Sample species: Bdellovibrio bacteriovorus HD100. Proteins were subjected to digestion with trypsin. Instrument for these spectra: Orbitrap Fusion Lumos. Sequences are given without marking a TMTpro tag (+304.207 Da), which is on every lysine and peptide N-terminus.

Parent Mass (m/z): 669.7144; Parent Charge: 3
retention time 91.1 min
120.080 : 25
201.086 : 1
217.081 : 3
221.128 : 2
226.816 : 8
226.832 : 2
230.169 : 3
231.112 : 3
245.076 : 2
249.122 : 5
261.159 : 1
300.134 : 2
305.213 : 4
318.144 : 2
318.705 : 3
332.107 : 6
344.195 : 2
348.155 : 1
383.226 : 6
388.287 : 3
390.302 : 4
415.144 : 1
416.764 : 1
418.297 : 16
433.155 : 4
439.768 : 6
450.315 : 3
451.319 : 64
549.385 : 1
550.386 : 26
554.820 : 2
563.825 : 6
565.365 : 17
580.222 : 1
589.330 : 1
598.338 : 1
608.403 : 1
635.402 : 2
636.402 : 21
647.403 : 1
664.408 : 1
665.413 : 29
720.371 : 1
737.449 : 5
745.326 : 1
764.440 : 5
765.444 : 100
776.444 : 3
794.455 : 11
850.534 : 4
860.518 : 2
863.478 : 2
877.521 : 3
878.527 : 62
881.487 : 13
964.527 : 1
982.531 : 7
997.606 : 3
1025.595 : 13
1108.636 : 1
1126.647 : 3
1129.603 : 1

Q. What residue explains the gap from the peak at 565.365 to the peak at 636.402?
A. Spacing 71.037 -> alanine (A), residue mass 71.037.

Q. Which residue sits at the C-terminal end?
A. Lysine, written K.

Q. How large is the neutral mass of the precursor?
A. The value is 2006.121 Da, the product of (m/z − 1.00728) and 3.

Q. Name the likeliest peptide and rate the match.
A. IFAELFTSEDVK
Est. probability: 99%
Also possible: none in contention

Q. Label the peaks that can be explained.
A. 120.080 = imm F; 201.086 = internal AE; 217.081 = internal SE; 221.128 = internal FT-CO; 231.112 = internal FT-H2O; 245.076 = internal ED; 249.122 = internal FT; 261.159 = internal LF; 305.213 = tag ion; 332.107 = internal SED; 348.155 = internal FAE; 390.302 = a1; 418.297 = b1; 433.155 = internal TSED; 451.319 = y1; 550.386 = y2; 565.365 = b2; 608.403 = a3; 636.402 = b3; 647.403 = y3-H2O; 665.413 = y3; 737.449 = a4; 765.444 = b4; 776.444 = y4-H2O; 794.455 = y4; 850.534 = a5; 860.518 = b5-H2O; 863.478 = y5-H2O; 878.527 = b5; 881.487 = y5; 964.527 = y6-H2O; 982.531 = y6; 997.606 = a6; 1025.595 = b6; 1108.636 = b7-H2O; 1126.647 = b7; 1129.603 = y7

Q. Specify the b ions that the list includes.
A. b1, b2, b3, b4, b5, b6 and b7.

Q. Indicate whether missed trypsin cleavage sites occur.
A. The peptide contains none.